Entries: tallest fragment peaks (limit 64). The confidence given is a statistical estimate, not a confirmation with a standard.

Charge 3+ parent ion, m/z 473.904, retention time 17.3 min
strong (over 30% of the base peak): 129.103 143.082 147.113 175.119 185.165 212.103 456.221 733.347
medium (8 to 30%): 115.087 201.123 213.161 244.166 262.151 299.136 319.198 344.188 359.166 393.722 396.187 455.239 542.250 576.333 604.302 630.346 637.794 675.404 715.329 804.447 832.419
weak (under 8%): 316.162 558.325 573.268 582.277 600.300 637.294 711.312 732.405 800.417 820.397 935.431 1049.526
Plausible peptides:
1) KQDLDDEEKTAK - high, 99%
PTMs: none; Theoretical neutral mass: 1418.6889 Da; Bond coverage: 7 of 11; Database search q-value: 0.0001; Protein: DNA/RNA-binding protein KIN17 (Kin, Q8K339); Stretches of unproven order: K1-Q2, D3-L4, E8-K9, T10-A11
Fragment matches: y1-H2O (129.10); y1 (147.11); y2-NH3 (201.12); y3 (319.20); a3 (344.19); b9-H2O++ (542.25); y5-H2O (558.33); y10-H2O++ (573.27); y5 (576.33); y10++ (582.28); b5 (600.30); b11++ (637.29); y11-NH3++ (637.79); b6 (715.33); y7 (820.40); y8 (935.43)

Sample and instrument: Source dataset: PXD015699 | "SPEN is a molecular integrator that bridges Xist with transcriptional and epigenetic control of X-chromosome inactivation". Biological source: Mus musculus. Sample conditions: material: nuclear extract; extract: GFP-trap immunoprecipitate. Enzyme used for proteolysis: trypsin. Tandem mass spectra were obtained on Q Exactive HF-X by means of HCD fragmentation.